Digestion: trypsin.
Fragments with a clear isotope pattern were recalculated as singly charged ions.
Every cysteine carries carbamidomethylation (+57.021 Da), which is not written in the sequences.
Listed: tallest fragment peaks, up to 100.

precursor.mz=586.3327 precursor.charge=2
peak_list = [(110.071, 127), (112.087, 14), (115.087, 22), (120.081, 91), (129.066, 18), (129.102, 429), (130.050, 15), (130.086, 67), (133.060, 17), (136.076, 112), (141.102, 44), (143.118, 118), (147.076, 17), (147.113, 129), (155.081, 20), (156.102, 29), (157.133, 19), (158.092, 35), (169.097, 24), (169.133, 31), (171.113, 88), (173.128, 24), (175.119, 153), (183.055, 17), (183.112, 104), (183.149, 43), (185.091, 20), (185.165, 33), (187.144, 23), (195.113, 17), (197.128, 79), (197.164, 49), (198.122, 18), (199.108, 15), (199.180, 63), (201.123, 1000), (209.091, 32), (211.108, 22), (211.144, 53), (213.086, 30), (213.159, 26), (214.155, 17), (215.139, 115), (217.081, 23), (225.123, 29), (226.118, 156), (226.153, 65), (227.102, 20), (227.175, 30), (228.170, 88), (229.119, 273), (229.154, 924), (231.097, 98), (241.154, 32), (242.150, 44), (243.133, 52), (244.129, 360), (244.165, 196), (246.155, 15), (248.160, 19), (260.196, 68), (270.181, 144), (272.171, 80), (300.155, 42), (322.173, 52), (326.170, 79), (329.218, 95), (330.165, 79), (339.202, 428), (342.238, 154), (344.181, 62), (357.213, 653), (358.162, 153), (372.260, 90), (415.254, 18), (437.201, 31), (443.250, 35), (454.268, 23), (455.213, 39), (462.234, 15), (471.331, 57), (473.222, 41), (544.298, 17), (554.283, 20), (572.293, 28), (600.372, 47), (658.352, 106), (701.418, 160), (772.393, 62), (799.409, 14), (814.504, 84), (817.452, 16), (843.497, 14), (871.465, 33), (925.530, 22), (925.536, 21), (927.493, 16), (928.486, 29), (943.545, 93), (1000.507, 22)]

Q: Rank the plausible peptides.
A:
1. DIELTEVKPK, secure, 99%

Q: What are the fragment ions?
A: 147.113 [y(1)] | 244.165 [y(2)] | 372.260 [y(3)] | 471.331 [y(4)] | 600.372 [y(5)] | 701.418 [y(6)] | 814.504 [y(7)] | 943.545 [y(8)] | 229.119 [b(2)] | 358.162 [b(3)] | 572.293 [b(5)] | 129.102 [y(1)-H2O] | 130.086 [y(1)-NH3] | 226.153 [y(2)-H2O] | 925.536 [y(8)-H2O] | 211.108 [b(2)-H2O] | 554.283 [b(5)-H2O] | 201.123 [a(2)] | 330.165 [a(3)] | 544.298 [a(5)] | 326.170 [int. ELT-H2O] | 339.202 [int. EVK-H2O] | 344.181 [int. ELT] | 357.213 [int. EVK] | 443.250 [int. LTEV] | 454.268 [int. EVKP] | 473.222 [int. ELTE]

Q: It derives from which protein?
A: SFRICE_000617 (SFRICE_000617, A0A2H1V105, Spodoptera frugiperda), residues 622 to 631; the same sequence is also encoded elsewhere (other genes: 1).

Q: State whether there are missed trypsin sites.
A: None.

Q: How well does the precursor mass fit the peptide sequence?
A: The m/z should be 586.3321 in theory, so the error is +1.1 ppm.

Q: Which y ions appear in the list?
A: y1, y2, y3, y4, y5, y6, y7 and y8.